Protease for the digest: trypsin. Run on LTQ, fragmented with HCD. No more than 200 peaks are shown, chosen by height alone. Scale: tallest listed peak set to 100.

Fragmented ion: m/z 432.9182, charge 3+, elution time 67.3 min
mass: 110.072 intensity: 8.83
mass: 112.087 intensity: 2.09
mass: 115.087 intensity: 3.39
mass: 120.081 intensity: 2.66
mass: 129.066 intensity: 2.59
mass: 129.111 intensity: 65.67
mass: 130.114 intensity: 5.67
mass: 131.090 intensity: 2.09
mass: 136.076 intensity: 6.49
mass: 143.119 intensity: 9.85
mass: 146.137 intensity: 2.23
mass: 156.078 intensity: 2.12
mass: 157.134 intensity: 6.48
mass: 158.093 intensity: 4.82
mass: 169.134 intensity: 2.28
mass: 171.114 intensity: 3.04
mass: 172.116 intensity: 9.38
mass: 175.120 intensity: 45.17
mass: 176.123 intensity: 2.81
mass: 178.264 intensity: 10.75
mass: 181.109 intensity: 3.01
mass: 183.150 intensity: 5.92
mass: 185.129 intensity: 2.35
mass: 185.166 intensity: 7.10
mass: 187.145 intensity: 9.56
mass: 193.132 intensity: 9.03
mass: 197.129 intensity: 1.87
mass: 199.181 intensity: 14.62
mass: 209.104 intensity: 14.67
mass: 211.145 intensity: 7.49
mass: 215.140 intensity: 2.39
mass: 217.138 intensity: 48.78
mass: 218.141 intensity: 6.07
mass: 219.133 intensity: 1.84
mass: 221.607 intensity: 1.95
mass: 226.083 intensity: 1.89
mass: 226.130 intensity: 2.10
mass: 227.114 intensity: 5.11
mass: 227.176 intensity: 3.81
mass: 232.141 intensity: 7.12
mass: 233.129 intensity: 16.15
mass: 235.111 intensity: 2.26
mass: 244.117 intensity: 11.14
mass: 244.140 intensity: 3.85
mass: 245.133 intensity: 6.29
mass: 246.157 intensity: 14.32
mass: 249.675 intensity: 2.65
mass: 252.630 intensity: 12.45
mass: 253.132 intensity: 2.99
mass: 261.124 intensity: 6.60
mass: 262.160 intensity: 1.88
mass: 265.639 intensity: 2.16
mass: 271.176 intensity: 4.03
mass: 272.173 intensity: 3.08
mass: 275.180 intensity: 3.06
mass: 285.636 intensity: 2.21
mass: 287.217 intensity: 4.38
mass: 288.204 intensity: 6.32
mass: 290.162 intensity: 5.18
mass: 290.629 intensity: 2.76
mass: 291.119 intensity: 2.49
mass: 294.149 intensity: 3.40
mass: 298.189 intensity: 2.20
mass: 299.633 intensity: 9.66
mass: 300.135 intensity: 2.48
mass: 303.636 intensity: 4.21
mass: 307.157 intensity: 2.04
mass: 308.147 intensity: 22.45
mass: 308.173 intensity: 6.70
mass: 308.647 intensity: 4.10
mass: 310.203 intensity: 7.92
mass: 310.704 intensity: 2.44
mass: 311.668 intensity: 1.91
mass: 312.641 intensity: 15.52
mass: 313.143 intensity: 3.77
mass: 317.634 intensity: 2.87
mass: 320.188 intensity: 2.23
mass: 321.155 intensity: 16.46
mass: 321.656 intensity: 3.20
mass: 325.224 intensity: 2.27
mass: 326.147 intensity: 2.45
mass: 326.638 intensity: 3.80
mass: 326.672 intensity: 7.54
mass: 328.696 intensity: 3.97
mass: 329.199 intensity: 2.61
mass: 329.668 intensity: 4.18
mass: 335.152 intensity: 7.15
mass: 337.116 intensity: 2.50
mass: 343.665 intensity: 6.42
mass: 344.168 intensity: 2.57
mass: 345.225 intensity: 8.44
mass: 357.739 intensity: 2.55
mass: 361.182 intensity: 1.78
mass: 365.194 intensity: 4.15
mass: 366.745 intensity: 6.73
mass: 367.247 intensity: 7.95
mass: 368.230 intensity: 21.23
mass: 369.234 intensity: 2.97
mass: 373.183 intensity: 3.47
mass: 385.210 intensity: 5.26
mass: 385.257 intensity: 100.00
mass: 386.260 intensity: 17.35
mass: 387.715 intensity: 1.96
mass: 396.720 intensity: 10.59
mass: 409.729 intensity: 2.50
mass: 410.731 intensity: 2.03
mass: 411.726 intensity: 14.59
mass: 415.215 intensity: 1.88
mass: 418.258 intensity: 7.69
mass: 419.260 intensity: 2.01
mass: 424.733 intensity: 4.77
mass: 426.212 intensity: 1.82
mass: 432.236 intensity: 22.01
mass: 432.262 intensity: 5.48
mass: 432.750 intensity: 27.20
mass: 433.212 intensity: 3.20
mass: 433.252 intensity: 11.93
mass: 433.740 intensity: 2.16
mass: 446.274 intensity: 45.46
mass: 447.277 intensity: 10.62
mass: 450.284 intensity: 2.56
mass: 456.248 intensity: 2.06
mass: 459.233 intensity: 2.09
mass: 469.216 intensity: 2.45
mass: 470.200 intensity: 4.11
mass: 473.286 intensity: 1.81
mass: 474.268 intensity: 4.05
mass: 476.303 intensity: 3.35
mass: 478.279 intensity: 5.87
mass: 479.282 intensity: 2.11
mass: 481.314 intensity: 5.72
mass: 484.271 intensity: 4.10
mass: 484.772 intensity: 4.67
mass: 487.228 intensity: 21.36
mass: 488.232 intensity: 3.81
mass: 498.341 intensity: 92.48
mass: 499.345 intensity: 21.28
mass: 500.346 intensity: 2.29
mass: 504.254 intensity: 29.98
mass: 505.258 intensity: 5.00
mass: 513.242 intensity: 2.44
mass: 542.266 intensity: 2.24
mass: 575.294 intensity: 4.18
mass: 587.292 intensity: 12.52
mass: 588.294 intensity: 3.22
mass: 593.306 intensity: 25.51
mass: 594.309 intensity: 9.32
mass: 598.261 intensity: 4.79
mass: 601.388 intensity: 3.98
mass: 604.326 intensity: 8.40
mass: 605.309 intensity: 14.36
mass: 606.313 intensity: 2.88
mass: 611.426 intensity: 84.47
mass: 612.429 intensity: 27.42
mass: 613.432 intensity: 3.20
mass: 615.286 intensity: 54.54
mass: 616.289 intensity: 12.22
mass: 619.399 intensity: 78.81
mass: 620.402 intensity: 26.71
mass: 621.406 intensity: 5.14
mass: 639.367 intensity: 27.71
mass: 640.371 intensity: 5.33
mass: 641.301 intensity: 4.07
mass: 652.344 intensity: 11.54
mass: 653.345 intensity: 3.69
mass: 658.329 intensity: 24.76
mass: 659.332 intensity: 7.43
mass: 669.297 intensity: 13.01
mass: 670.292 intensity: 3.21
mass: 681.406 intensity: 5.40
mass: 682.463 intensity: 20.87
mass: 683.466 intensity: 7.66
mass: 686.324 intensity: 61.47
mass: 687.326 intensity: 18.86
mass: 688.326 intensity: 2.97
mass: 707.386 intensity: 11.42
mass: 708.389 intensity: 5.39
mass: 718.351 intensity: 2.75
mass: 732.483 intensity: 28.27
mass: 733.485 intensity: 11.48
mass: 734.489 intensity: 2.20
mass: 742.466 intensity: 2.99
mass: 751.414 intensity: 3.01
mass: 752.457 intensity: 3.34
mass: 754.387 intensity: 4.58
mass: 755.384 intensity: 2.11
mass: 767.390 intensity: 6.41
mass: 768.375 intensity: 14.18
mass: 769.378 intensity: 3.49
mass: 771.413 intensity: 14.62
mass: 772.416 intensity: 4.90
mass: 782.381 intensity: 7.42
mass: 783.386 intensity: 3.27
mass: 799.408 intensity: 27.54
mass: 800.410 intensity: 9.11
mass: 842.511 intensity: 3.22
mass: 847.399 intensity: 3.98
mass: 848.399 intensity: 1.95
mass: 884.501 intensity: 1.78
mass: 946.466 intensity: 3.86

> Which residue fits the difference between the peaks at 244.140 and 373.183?
With a residue mass of 129.043, glutamate (E) matches the gap of 129.043.

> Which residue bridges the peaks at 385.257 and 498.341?
That is a gap of 113.084, so it matches leucine or isoleucine (L/I) (residue mass 113.084).

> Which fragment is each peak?
112.087 = R-NH3 immonium, 157.134 = int(AI-CO), 158.093 = y1-NH3, 175.120 = y1, 176.123 = y1 M+1, 183.150 = int(LP-CO), 185.129 = int(AI), 193.132 = y3^2, 199.181 = int(IL-CO), 211.145 = int(LP), 226.130 = b2-H2O, 227.114 = b2-NH3, 227.176 = int(IL), 235.111 = b4-H2O^2, 244.117 = b4^2, 244.140 = b2, 249.675 = y4^2, 271.176 = y2-NH3, 288.204 = y2, 299.633 = b5-NH3^2, 300.135 = b5-NH3^2 M+1, 308.147 = b5^2, 308.647 = b5^2 M+1, 335.152 = b6-NH3^2, 343.665 = b6^2, 344.168 = b6^2 M+1, 367.247 = y3-H2O, 368.230 = y3-NH3, 369.234 = y3-NH3 M+1, 373.183 = b3, 385.257 = y3, 386.260 = y3 M+1, 459.233 = a4, 469.216 = b4-H2O, 470.200 = b4-NH3, 481.314 = y4-NH3, 487.228 = b4, 488.232 = b4 M+1, 498.341 = y4, 499.345 = y4 M+1, 500.346 = y4 M+2, 587.292 = a5, 588.294 = a5 M+1, 598.261 = b5-NH3, 611.426 = y5, 612.429 = y5 M+1, 613.432 = y5 M+2, 615.286 = b5, 616.289 = b5 M+1, 658.329 = a6, 659.332 = a6 M+1, 669.297 = b6-NH3, 682.463 = y6, 683.466 = y6 M+1, 686.324 = b6, 687.326 = b6 M+1, 688.326 = b6 M+2, 771.413 = a7, 772.416 = a7 M+1, 782.381 = b7-NH3, 783.386 = b7-NH3 M+1, 799.408 = b7, 800.410 = b7 M+1

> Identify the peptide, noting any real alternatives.
  SRENQAILPLR (confidence 0.99)

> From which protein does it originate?
DNA gyrase subunit B (gyrB, Q2KE90), residues 449 to 459.

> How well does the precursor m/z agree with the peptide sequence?
The m/z calculates to 432.9176, so the error is +1.4 ppm.

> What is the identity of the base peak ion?
Identity of m/z 385.257: y3 - the last 3 residues (PLR), charge 1+.